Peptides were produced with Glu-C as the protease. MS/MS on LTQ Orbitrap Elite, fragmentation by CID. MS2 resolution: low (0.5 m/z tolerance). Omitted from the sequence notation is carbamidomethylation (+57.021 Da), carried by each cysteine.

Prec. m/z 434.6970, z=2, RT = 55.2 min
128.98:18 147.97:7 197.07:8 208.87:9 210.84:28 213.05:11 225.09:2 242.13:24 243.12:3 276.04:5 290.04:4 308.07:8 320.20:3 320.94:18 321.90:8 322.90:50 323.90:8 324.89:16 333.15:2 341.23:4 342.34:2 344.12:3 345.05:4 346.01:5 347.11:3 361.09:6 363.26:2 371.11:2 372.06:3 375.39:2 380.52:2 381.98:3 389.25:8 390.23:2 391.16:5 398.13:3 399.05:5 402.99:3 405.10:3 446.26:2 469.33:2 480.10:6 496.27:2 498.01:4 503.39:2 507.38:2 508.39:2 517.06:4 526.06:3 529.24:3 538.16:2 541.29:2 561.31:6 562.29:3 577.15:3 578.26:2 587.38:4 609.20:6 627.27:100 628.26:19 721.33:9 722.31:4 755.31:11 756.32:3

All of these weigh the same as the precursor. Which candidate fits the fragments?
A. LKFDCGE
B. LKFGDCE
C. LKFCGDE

Answer: B

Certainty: 99%
Fragment matches:
147.97 → y(1)
308.07 → y(2)
480.10 → y(4)
627.27 → y(5)
755.31 → y(6)
242.13 → b(2)
389.25 → b(3)
446.26 → b(4)
561.31 → b(5)
721.33 → b(6)
290.04 → y(2)-H2O
405.10 → y(3)-H2O
609.20 → y(5)-H2O
225.09 → b(2)-NH3
390.23 → b(3) M+1
562.29 → b(5) M+1
628.26 → y(5) M+1
722.31 → b(6) M+1
756.32 → y(6) M+1